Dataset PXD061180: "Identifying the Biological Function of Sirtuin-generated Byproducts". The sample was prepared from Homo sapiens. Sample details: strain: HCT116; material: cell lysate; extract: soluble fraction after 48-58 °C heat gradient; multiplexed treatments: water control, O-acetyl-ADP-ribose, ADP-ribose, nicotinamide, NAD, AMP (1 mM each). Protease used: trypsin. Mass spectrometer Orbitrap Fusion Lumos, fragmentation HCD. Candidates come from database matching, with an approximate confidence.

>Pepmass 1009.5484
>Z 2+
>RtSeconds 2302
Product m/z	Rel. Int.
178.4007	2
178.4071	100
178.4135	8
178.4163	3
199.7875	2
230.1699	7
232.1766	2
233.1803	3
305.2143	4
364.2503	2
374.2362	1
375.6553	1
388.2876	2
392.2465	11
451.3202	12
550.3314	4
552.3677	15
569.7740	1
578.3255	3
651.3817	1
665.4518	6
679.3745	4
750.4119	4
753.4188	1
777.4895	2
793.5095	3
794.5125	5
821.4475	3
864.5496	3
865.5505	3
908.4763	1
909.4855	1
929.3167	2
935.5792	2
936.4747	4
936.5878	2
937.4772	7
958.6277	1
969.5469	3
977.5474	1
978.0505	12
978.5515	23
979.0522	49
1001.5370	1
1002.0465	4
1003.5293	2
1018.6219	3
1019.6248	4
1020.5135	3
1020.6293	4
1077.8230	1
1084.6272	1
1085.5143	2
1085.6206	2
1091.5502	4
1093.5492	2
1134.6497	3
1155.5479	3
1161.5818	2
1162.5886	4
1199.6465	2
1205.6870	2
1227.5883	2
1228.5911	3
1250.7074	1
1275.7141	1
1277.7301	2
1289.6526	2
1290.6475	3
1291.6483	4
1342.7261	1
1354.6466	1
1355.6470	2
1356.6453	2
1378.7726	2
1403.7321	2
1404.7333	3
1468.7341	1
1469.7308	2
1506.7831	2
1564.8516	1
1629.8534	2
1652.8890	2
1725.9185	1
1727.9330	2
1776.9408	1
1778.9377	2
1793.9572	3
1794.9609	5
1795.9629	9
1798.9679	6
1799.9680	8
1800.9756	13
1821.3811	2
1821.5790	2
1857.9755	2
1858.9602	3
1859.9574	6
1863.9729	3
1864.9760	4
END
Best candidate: (+304.21)-SWTAADM(+15.99)AAQITK(+304.21) [near certain]
Mods: a TMTpro tag on the N-terminus, oxidation on M7 and a TMTpro tag on K13
Theoretical neutral mass: 2017.0800 Da
Precursor error: +1.1 ppm
Backbone bonds with an ion: 12 of 12
Labelled peaks:
m/z 305.2143: whole tag
m/z 364.2503: a(1)
m/z 392.2465: b(1)
m/z 451.3202: y(1)
m/z 550.3314: a(2)
m/z 552.3677: y(2)
m/z 578.3255: b(2)
m/z 651.3817: a(3)
m/z 665.4518: y(3)
m/z 679.3745: b(3)
m/z 750.4119: b(4)
m/z 793.5095: y(4)
m/z 821.4475: b(5)
m/z 864.5496: y(5)
m/z 908.4763: a(6)
m/z 909.4855: a(6) iso1
m/z 935.5792: y(6)
m/z 936.4747: b(6)
m/z 977.5474: precursor-64(2+)
m/z 1018.6219: y(7)-64
m/z 1161.5818: b(9)-64
m/z 1289.6526: b(10)-64